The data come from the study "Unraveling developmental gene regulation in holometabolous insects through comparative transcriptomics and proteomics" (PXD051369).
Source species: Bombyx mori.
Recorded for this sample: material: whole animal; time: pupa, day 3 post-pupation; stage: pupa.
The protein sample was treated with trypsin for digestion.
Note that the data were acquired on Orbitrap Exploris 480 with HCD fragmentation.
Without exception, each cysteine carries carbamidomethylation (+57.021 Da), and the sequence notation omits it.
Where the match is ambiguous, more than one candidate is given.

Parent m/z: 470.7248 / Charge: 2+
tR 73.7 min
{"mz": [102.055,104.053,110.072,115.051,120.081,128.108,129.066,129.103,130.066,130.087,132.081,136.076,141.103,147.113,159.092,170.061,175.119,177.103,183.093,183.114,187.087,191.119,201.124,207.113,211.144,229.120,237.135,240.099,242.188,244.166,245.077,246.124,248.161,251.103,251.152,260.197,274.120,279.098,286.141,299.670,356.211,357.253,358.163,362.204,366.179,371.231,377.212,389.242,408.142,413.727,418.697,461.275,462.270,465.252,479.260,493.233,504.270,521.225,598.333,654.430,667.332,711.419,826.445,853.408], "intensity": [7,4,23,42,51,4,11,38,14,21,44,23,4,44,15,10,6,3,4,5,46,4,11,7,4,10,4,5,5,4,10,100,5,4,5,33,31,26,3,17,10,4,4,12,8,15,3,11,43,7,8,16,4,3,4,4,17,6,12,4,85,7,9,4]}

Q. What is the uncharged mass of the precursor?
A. In daltons, 939.435, from (m/z − 1.00728) × 2.

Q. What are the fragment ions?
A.
147.113 → y1 +K
260.197 → y2 +L
389.242 → y3 +E
504.270 → y4 +D
667.332 → y5 +Y
853.408 → y6 +W
274.120 → b2 +SW
129.103 → y1-H2O
130.087 → y1-NH3
242.188 → y2-H2O
371.231 → y3-H2O
418.697 → y6-NH3^2
246.124 → a2
245.077 → int(DE)
251.103 → int(YD-CO)
279.098 → int(YD)
358.163 → int(DEL)
408.142 → int(YDE)
521.225 → int(YDEL)
102.055 → immonium E
136.076 → immonium Y
159.092 → immonium W

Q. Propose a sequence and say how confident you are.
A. SWYDELK 0.99

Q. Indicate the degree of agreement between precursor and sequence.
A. Theoretical m/z 470.7242; mass error +1.3 ppm.

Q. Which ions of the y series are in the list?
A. y1, y2, y3, y4, y5 and y6.

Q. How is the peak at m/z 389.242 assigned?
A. m/z 389.242 is due to y3, that is, the last 3 residues (ELK), charge 1+.